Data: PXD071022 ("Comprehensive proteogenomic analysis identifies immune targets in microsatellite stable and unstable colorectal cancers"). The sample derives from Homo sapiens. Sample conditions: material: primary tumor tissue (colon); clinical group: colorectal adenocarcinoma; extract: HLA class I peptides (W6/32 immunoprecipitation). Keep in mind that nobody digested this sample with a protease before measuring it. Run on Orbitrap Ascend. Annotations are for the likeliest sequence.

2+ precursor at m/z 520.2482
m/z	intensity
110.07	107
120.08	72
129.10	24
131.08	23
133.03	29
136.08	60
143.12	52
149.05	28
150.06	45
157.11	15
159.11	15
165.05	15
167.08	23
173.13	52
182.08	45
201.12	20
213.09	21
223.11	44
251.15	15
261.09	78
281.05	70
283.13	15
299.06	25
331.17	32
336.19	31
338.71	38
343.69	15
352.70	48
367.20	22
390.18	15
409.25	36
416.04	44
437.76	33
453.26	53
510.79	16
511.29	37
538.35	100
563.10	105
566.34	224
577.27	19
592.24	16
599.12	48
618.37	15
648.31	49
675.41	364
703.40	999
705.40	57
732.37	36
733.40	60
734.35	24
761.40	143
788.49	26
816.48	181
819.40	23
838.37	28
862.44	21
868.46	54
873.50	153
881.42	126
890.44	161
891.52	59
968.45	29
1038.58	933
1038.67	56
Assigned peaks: 150.06 [y1 +M], 734.35 [y6], 881.42 [y7 +F], 968.45 [y8 +S], 577.27 [b5], 648.31 [b6 +A], 761.40 [b7 +I], 890.44 [b8 +E], 261.09 [y2-H2O], 131.08 [a2], 733.40 [a7], 862.44 [a8], 120.08 [imm F]
Interpretation: ASFDRAIEM
How sure: probable, 90%
Molecular formula: C44H70N12O15S
Calculated mass: 1038.4804 Da
Mass error: +1.4 ppm
Cleavages seen: 7 of 8
Precursor neutral mass: 1038.482 Da
Probably mixed in: RPAQLHIGF/2 at m/z 519.80, with 223.11 [y2], 336.19 [y3], 453.26 [b4], 566.34 [b5], 703.40 [b6], 816.48 [b7], 873.50 [b8]